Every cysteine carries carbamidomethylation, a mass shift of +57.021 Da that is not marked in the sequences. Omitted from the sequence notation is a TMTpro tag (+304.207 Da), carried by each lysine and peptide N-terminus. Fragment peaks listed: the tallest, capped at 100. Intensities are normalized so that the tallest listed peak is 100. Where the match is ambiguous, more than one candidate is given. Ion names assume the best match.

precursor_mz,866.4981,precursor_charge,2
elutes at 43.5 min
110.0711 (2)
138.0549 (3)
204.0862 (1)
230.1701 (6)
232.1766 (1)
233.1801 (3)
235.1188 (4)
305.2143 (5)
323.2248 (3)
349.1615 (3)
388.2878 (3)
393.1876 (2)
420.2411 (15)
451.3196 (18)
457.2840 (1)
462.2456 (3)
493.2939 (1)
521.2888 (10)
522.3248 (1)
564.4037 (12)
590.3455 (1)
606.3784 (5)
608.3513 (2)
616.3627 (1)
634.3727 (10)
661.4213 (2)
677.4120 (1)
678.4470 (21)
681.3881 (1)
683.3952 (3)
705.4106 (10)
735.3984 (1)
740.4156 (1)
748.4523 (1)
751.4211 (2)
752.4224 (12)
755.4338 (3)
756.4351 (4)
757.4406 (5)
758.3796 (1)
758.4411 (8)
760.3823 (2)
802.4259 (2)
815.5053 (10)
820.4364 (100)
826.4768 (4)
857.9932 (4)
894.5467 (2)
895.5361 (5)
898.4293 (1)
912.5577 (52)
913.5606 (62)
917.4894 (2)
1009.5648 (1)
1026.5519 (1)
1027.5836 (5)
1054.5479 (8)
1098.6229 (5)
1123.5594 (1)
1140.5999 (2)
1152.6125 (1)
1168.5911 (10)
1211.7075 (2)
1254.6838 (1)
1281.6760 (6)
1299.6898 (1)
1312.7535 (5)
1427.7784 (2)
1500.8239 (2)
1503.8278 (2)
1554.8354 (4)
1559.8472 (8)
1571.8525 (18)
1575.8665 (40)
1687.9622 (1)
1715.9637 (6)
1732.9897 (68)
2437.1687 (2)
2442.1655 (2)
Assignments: 820.4364 b(5) | 912.5577 y(5) | 678.4470 y(3) | 451.3196 y(1) | 420.2411 b(1) | 564.4037 y(2) | 1168.5911 b(8) | 815.5053 y(4) | 705.4106 b(4) | 634.3727 b(3) | 521.2888 b(2) | 1054.5479 b(7) | 1281.6760 b(9) | 895.5361 y(5)-NH3 | 1098.6229 y(7) | 1312.7535 y(9) | 305.2143 tag ion | 1027.5836 y(6) | 606.3784 a(3) | 235.1188 internal PH | 462.2456 internal PHNL | 349.1615 internal PHN | 802.4259 b(5)-H2O | 661.4213 y(3)-NH3 | 917.4894 b(6) | 110.0711 imm H | 1140.5999 a(8) | 1211.7075 y(8) | 616.3627 b(3)-H2O | 493.2939 a(2) | 677.4120 a(4) | 1026.5519 a(7)
Top hit: DTIADPHNLK
Estimated confidence: 0.99
Mods: only the fixed ones | Error: +0.2 ppm | Backbone bonds with an ion: 9 of 9 | From protein: Oxaloacetate tautomerase Fahd2a, mitochondrial (Fahd2a, B2RYW9) | Location: 224-233

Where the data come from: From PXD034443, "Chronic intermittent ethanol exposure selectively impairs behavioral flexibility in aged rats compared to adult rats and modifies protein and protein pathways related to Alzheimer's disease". Material from Rattus norvegicus was analysed. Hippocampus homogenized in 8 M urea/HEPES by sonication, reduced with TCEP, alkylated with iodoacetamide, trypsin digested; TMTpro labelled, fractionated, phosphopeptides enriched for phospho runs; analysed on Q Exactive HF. The sample: material: hippocampus; time: young adult (8 weeks old at start); tmt mix: ethanol gavage and water gavage rats; fraction: 21. The digest was prepared with trypsin. Data were collected on Q Exactive HF.